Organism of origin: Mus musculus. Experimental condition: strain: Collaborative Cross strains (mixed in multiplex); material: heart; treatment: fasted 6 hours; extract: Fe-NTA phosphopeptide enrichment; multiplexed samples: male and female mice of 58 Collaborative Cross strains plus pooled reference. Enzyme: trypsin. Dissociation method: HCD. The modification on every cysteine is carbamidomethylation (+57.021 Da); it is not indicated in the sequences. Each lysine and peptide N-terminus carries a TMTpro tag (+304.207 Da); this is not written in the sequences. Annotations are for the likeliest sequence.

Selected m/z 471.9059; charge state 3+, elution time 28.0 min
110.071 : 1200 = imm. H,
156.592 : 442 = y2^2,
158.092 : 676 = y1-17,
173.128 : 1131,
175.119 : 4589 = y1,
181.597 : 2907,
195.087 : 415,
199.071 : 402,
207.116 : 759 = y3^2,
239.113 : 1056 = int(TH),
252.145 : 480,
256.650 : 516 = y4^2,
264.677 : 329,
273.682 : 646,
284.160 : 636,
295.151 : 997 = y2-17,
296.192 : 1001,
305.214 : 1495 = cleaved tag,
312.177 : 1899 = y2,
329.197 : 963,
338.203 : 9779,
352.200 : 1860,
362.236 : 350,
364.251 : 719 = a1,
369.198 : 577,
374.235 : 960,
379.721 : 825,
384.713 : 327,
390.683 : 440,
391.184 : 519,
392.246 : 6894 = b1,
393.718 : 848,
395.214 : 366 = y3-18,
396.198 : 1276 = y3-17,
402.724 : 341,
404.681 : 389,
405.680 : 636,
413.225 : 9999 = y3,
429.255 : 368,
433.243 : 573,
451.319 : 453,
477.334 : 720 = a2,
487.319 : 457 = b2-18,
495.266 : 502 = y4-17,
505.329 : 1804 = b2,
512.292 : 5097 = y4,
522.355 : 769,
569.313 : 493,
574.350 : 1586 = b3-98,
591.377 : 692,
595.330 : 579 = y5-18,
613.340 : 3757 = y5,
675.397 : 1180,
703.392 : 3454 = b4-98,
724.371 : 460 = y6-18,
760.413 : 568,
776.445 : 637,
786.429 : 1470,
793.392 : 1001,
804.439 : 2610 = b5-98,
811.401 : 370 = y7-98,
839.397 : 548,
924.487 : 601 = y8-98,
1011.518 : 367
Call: SLS[Phospho]ETVTHR
Confidence in the match: high
PTMs: phosphorylation on S3
Chemical formula: C50[13C]7H98N15[15N]2O22P
Precursor mass error: -1.9 ppm
Backbone bonds with an ion: 7 of 8
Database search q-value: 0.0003
Neutral mass: 1412.696 Da